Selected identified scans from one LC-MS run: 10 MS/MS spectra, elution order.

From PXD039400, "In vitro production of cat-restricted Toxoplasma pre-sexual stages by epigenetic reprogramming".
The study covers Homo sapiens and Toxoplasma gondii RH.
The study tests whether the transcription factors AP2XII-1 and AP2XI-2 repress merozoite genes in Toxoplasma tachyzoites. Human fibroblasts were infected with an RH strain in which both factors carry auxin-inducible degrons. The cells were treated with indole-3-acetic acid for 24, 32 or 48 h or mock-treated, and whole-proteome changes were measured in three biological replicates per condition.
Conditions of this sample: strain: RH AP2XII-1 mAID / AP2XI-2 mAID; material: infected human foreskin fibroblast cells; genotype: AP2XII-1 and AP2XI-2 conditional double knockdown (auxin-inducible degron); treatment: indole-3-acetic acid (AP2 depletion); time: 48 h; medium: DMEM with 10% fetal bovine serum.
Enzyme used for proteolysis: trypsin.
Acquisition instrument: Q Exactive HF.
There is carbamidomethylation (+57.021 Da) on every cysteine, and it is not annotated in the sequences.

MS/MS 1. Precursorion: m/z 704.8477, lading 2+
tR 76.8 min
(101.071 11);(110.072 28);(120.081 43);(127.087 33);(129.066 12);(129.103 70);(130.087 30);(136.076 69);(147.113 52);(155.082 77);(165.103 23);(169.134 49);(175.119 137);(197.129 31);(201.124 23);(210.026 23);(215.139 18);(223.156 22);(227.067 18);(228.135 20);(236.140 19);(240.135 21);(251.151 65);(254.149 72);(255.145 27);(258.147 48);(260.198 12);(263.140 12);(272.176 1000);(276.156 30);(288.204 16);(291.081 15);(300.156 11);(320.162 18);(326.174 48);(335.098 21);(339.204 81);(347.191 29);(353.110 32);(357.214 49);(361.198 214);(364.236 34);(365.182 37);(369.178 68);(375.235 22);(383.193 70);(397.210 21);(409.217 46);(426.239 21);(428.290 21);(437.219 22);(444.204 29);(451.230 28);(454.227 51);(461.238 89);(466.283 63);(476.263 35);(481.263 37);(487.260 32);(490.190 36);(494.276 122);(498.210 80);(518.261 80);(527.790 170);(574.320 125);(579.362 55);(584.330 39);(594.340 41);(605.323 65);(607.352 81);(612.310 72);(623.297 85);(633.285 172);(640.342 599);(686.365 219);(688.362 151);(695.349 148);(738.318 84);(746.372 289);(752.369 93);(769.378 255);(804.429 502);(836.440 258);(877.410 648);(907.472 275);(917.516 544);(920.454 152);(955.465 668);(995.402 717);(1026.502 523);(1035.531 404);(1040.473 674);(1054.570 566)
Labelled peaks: 175.12: y1 +R, 640.34: y6, 769.38: y7 +E, 955.47: y8 +W, 1026.50: y9 +A, 155.08: b2 +GP, 254.15: b3 +V, 383.19: b4 +E, 454.23: b5 +A, 255.15: y2-NH3, 236.14: b3-H2O, 365.18: b4-H2O, 127.09: a2, 426.24: a5, 300.16: internal VEA, 369.18: internal PGVD, 397.21: internal PVEA
Sequence: GPVEAWEPGVDPR, probability 0.99

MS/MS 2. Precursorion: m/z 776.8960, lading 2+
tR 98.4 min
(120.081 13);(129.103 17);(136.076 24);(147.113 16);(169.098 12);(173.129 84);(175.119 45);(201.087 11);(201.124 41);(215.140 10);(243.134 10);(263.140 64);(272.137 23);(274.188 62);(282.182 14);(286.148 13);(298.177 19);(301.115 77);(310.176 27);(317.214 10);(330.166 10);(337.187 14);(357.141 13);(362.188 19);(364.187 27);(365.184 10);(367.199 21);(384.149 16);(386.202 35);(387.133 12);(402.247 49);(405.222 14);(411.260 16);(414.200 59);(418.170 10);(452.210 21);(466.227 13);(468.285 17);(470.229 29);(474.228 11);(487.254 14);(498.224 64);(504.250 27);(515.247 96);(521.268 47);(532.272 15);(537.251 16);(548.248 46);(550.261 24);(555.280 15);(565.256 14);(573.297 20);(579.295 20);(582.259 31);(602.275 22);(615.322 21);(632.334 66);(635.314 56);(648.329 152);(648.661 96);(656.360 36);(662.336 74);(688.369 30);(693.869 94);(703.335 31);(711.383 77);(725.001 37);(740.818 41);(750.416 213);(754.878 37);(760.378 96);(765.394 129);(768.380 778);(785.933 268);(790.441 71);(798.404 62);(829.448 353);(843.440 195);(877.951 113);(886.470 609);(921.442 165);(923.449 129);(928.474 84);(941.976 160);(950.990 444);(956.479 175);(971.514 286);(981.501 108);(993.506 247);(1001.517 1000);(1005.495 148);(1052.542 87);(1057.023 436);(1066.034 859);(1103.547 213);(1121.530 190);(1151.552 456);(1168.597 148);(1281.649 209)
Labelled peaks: 175.12: y1 +R, 402.25: y4 +VGA, 632.33: y6 +TE, 971.51: y9 +PIE, 1281.65: y11 +YF, 272.14: b2 +RD, 582.26: b4 +YF, 921.44: b7 +PIE, 1151.55: b9 +TE, 286.15: y3-NH3, 418.17: b3-NH3, 768.38: precursor-NH3^2+, 330.17: internal TEV, 487.25: internal FPIE, 120.08: immonium F, 136.08: immonium Y
Sequence: RDYFPIETEVGAR, probability 0.90

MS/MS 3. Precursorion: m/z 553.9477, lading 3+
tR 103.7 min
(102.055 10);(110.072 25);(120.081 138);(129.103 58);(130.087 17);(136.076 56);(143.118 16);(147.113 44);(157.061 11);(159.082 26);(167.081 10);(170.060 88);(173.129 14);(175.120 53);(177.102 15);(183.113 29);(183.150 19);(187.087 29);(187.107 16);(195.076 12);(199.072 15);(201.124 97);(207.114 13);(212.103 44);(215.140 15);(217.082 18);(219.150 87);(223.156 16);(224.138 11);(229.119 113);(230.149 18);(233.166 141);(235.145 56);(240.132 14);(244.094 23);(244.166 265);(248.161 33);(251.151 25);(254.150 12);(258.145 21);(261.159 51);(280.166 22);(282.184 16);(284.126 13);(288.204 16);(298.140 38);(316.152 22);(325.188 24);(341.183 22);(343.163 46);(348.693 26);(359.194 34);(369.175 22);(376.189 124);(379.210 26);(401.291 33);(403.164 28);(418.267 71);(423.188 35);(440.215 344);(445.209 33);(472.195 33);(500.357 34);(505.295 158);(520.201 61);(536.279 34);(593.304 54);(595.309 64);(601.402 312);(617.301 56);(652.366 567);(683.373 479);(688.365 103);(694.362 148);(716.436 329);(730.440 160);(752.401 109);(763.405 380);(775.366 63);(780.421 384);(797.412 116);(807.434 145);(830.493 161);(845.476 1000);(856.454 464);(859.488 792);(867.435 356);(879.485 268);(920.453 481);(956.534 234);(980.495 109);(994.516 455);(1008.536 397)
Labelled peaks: 147.11: y1 +K, 244.17: y2 +P, 359.19: y3 +D, 683.37: y6 +PNL, 797.41: y7 +N, 261.16: b2 +FI, 376.19: b3 +D, 129.10: y1-H2O, 130.09: y1-NH3, 341.18: y3-H2O, 233.17: a2, 102.06: immonium E, 120.08: immonium F
Sequence: FIDLSASENPNLDPK, probability 0.90

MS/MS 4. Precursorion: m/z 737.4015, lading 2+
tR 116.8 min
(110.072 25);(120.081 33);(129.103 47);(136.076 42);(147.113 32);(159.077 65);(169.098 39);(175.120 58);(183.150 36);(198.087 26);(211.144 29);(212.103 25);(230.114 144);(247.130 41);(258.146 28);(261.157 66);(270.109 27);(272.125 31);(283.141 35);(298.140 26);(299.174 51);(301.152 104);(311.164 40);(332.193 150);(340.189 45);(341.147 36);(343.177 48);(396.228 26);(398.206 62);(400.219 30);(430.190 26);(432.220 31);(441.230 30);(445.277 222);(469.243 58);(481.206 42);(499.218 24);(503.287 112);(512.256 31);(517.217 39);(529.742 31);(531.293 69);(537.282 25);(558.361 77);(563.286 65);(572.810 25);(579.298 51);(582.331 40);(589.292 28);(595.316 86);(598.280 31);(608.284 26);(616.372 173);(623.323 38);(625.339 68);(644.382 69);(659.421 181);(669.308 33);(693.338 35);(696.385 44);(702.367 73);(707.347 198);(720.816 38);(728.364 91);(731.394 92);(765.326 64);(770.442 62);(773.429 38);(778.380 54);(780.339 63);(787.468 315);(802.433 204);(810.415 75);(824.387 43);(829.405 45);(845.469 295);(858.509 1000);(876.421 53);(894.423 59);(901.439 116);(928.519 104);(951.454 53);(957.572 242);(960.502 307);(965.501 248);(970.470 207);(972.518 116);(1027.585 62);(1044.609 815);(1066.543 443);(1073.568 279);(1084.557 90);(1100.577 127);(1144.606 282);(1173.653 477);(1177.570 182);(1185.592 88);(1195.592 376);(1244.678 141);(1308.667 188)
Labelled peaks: 147.11: y1 +K, 261.16: y3 +GG, 332.19: y4 +A, 445.28: y5 +I, 558.36: y6 +I, 659.42: y7 +T, 787.47: y8 +Q, 858.51: y9 +A, 957.57: y10 +V, 1044.61: y11 +S, 1173.65: y12 +E, 1244.68: y13 +A, 159.08: b2 +SA, 230.11: b3 +A, 301.15: b4 +A, 430.19: b5 +E, 129.10: y1-H2O, 770.44: y8-NH3, 1027.59: y11-NH3, 212.10: b3-H2O, 283.14: b4-H2O, 499.22: b6-H2O, 598.28: b7-H2O, 258.15: internal SVA, 272.13: internal AAE, 299.17: internal VAQ, 400.22: internal VAQT
Sequence: SAAAESVAQTIIAGGK, probability 0.99

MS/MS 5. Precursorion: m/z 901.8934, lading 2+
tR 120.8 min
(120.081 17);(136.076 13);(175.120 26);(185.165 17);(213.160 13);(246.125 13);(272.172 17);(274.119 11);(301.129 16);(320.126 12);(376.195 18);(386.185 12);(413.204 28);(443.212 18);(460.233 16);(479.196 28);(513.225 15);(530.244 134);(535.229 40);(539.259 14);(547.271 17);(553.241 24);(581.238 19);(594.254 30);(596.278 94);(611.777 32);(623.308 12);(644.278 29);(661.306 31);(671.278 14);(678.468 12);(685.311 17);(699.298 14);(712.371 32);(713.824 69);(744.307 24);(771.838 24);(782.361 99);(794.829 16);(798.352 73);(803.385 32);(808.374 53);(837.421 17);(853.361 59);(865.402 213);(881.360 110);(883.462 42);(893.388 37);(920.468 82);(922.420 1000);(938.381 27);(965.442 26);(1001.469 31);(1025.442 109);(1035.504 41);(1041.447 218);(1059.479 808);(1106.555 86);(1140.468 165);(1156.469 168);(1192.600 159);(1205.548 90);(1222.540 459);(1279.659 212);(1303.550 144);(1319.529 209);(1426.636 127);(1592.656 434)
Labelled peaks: 175.12: y1 +R, 460.23: y4 +GPM, 547.27: y5 +S, 661.31: y6 +N, 808.37: y7 +F, 865.40: y8 +G, 922.42: y9 +G, 1059.48: y10 +H, 530.24: y10^2+, 1222.54: y11 +Y, 611.78: y11^2+, 685.31: y12^2+ +F, 1426.64: y13 +G, 713.82: y13^2+, 581.24: b6, 744.31: b7 +Y, 881.36: b8 +H, 938.38: b9 +G, 386.19: y3-NH3, 443.21: y4-NH3, 644.28: y6-NH3, 553.24: a6, 853.36: a8, 893.39: precursor-NH3^2+, 301.13: internal YH, 320.13: internal GFD, 120.08: immonium F, 136.08: immonium Y
Sequence: GGFDGFYHGGFNSGPMR, probability 0.99

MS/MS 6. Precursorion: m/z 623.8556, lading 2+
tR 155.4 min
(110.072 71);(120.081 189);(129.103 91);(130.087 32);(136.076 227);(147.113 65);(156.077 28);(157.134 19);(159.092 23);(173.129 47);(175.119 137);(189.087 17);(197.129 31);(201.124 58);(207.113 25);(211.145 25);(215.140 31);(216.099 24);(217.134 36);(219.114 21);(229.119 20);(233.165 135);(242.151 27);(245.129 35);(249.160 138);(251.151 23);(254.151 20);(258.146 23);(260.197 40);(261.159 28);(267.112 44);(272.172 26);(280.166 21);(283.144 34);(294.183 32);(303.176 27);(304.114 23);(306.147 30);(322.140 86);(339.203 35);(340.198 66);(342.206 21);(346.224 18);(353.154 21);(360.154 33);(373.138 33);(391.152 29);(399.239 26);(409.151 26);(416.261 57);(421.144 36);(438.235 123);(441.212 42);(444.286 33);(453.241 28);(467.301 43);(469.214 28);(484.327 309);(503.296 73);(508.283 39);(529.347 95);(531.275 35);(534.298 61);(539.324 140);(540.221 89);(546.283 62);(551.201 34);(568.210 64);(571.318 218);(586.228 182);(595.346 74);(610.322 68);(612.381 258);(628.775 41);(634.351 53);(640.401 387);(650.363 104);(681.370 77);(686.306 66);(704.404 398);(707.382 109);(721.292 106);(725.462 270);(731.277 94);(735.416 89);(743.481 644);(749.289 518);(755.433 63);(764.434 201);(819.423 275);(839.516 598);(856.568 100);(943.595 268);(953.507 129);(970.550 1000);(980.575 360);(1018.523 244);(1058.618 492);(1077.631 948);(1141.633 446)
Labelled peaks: 175.12: y1 +R, 303.18: y2 +Q, 416.26: y3 +L, 529.35: y4 +L, 743.48: y6 +TL, 856.57: y7 +L, 943.60: y8 +S, 1058.62: y9 +D, 189.09: b2 +ST, 304.11: b3 +D, 391.15: b4 +S, 399.24: y3-NH3, 725.46: y6-H2O, 373.14: b4-H2O
Sequence: STDSLTLLLQR, probability 0.99

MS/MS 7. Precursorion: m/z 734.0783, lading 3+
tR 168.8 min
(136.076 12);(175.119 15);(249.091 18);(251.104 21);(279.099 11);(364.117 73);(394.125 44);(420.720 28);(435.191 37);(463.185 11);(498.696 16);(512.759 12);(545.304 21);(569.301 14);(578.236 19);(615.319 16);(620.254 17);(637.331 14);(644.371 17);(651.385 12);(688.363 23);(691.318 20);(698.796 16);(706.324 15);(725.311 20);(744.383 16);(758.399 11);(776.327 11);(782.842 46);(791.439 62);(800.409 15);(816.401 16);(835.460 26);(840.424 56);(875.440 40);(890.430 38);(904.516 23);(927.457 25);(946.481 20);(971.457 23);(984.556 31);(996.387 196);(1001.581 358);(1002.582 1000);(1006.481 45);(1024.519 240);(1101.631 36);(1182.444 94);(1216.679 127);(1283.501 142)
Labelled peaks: 175.12: y1 +R, 615.32: y5, 840.42: y7 +PQ, 420.72: y7^2+, 927.46: y8 +S, 1024.52: y9 +P, 512.76: y9^2+, 569.30: y10^2+ +L, 651.39: b8-H2O, 835.46: b10-H2O
Sequence: VGVGIGSVPSPLLPSPQSQQPR, probability 0.90

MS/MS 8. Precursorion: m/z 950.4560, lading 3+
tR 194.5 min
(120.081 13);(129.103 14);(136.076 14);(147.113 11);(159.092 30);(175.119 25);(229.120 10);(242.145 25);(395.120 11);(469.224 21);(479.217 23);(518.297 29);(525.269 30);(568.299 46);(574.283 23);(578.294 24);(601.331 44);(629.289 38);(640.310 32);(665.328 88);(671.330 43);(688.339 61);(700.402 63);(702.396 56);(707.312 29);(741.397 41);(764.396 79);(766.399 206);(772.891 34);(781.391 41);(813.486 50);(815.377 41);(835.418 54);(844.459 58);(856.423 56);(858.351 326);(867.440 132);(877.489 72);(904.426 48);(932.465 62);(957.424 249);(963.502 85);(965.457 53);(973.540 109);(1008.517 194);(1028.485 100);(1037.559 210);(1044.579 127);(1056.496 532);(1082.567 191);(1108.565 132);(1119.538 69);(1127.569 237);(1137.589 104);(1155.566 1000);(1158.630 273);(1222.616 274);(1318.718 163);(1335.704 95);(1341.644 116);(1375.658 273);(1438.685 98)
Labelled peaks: 147.11: y1 +K, 518.30: y6, 665.33: y7 +M[+15.9949], 764.40: y8 +V, 877.49: y9 +I, 1008.52: y10 +M, 629.29: b5, 858.35: b7 +ND, 957.42: b8 +V, 479.22: b8^2+, 1056.50: b9 +V, 1155.57: b10 +V, 1341.64: b11 +W, 671.33: b11^2+, 129.10: y1-H2O, 601.33: y7-CH4SO, 700.40: y8-CH4SO, 813.49: y9-CH4SO, 120.08: b2-NH3^2+, 1127.57: a10, 229.12: internal VE, 159.09: immonium W
Sequence: RVEEDNDVVVWAEGNEMIVM[+15.9949]GATAAK, probability 0.90

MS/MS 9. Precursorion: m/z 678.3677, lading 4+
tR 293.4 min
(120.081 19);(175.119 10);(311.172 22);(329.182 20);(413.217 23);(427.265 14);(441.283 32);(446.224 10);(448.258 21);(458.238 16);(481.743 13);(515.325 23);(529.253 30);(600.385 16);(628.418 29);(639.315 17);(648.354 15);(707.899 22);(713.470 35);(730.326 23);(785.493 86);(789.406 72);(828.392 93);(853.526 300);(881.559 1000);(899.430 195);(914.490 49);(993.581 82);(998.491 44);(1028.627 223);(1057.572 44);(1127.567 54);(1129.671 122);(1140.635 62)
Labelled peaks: 175.12: y1 +R, 515.33: y4 +INL, 628.42: y5 +L, 853.53: y7 +PQ, 427.27: y7^2+, 1057.57: y9 +GM[+15.9949], 707.90: y12^2+ +PLF, 828.39: b7, 899.43: b8 +A, 998.49: b9 +V, 993.58: y9-CH4SO, 120.08: immonium F
Sequence: YLHDAEVAVAGLGPLFGM[+15.9949]PQLINLR, probability 0.90
Probably mixed in: AGVTFPALAQLLR, charge 2, m/z 678.91; its peaks: 329.18: b4, 600.39: y5, 713.47: y6, 881.56: y8, 1028.63: y9, 1129.67: y10

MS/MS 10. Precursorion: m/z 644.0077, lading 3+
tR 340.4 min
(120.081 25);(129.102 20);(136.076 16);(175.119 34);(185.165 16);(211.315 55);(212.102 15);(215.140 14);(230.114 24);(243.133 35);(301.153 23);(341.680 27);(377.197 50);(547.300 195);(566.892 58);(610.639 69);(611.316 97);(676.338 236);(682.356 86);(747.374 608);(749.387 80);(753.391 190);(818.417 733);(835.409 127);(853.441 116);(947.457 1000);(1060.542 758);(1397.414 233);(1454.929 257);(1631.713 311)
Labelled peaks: 175.12: y1 +R, 547.30: y4 +SWV, 676.34: y5 +E, 747.37: y6 +A, 818.42: y7 +A, 947.46: y8 +E, 1060.54: y9 +L, 230.11: b2 +TQ, 301.15: b3 +A, 212.10: b2-H2O, 682.36: b8-H2O, 753.39: b9-H2O, 853.44: b10-NH3, 215.14: internal LE-CO, 243.13: internal LE
Sequence: TQALGAASAVLEAAESWVR, probability 0.99